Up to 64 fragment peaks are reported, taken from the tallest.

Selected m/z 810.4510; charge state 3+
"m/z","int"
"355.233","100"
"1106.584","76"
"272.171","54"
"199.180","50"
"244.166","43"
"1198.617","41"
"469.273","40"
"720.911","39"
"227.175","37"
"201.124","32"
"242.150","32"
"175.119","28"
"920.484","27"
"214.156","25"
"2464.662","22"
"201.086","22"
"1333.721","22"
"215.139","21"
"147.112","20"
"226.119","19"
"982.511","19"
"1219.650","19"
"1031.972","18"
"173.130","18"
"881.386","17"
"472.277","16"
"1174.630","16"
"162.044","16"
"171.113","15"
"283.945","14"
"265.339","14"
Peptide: LLQLPSTTIENISVSVHQPQPK - good
Monoisotopic mass: 2428.3326 Da
Error: -0.6 ppm
Share of listed intensity explained: 60%
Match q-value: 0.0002
Species: Homo sapiens
Fragment ions: 147.112 -> y1, 244.166 -> y2, 469.273 -> y4, 920.484 -> y8, 1106.584 -> y10, 1333.721 -> y12, 227.175 -> b2, 355.233 -> b3, 199.180 -> a2, 173.130 -> int. IS-CO, 201.124 -> int. IS, 214.156 -> int. LQ-CO, 215.139 -> int. TI, 226.119 -> int. QP, 242.150 -> int. LQ

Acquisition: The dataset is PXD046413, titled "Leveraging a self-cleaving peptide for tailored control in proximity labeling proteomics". The sample is from Homo sapiens. Experimental condition: material: cells; extract: streptavidin pull-down of biotinylated proteins. The digest was prepared with trypsin. MS used: Q Exactive HF. The peak lists were processed by MaxQuant, which moves fragments of known charge to their 1+ m/z.